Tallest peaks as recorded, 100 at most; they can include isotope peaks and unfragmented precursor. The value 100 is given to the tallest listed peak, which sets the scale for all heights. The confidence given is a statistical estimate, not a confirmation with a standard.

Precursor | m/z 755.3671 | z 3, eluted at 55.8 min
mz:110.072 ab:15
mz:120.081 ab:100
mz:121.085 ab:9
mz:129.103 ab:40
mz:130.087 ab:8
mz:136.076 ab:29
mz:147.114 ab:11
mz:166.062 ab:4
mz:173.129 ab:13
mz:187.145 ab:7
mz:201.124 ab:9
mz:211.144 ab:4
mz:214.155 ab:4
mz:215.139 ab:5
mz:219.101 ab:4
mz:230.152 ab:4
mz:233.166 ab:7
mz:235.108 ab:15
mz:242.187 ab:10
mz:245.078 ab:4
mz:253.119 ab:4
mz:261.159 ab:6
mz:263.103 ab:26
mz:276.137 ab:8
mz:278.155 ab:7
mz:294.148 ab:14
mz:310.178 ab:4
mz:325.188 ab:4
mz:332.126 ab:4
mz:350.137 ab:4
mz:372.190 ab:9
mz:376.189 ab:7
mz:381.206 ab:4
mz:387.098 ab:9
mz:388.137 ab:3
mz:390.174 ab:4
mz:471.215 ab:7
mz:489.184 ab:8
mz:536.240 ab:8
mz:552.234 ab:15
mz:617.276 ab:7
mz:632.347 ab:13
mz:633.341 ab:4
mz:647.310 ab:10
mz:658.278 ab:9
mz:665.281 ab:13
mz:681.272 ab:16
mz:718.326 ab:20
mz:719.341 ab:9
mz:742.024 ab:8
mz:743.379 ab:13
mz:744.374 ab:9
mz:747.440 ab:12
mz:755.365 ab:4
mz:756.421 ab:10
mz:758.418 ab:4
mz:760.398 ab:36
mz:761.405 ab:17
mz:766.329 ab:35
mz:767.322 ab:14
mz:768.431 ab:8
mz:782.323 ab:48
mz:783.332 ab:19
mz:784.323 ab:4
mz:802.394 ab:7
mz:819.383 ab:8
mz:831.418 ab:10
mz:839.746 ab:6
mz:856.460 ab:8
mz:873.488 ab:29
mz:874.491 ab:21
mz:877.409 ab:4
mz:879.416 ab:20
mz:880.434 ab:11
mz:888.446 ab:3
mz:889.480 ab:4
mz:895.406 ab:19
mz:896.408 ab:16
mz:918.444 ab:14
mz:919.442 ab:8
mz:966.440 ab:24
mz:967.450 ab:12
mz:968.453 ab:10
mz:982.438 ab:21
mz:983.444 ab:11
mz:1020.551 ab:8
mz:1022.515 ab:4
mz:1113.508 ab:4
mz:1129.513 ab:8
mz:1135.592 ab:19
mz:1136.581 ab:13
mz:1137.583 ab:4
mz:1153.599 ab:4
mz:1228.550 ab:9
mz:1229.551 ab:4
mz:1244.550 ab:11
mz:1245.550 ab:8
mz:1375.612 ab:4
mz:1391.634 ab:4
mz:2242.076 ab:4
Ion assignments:
147.11,y1 +K
294.15,y2 +M[Oxidation]
552.23,y4 +EE
681.27,y5 +E
782.32,y6 +T
895.41,y7 +L
982.44,y8 +S
1129.51,y9 +F
1244.55,y10 +D
242.19,b2 +IK
632.35,b5 +ENF
760.40,b6 +Q
873.49,b7 +I
1020.55,b8 +F
1135.59,b9 +D
129.10,y1-18
130.09,y1-17
230.15,y2-64
276.14,y2-18
617.28,y5-64
718.33,y6-64
877.41,y7-18
918.44,y8-64
743.38,b6-17
372.19,b6-17^2
856.46,b7-17
755.37,parent^3
332.13,internal DFS-18
350.14,internal DFS
376.19,internal IFD
388.14,internal EEE
489.18,internal TEEE
120.08,F immonium
121.09,F immonium 13C
761.41,b6 13C
783.33,y6 13C
874.49,b7 13C
896.41,y7 13C
919.44,y8-64 13C
983.44,y8 13C
1245.55,y10 13C
Peptide matches:
- IKENFQIFDFSLTEEEM[Oxidation]K (99%)
Mods: oxidation on M17
Error: +3.4 ppm
From protein: Aldo-keto reductase family 1 member D1 (AKR1D1, P51857)
Organism: Homo sapiens
Measured neutral mass: 2263.079 Da
Order not fixed by the main ion series: I1-K2, E3-F5

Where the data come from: Sampled organism(s): Homo sapiens. The protein sample was treated with trypsin for digestion. Note that fragmentation was by HCD.